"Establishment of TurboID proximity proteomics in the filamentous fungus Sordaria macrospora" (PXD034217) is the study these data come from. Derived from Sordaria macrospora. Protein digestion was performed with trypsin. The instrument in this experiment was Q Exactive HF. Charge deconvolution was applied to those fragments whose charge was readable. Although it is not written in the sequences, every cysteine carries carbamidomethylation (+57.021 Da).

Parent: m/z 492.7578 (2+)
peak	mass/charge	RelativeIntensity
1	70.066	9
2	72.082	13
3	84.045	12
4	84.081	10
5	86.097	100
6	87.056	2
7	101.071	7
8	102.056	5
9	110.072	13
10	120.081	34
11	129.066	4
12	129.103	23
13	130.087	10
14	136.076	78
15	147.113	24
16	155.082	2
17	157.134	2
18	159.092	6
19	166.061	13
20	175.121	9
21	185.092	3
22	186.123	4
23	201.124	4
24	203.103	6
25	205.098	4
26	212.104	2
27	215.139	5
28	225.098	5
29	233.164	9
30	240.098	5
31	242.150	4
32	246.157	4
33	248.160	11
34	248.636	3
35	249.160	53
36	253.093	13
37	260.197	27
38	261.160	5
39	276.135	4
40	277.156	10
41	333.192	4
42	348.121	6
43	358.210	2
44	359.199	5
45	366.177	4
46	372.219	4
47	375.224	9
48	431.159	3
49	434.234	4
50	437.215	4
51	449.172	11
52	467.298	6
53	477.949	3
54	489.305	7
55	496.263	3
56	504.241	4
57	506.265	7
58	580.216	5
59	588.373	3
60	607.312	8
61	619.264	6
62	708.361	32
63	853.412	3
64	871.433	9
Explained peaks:
Imm-K-NH3 84.081
Imm-L/I 86.097
y1-H2O 129.103
y1-NH3 130.087
Imm-Y 136.076
y1 147.113
internal-TT-H2O 185.092
internal-TT 203.103
a2 249.160
y2 260.197
b2 277.156
internal-TMD 348.121
y3 375.224
internal-TTMD 449.172
y4 506.265
y5 607.312
y6 708.361
y7-H2O 853.412
Possible peptides:
1. LYTTMDLK (0.99)
Molecular formula: C44H73N9O14S
Monoisotopic mass: 983.4998 Da
Protein match: Eukaryotic translation initiation factor 3 subunit L (SMACR_00095, A0A8S8ZTP2)
Observed mass: 983.501 Da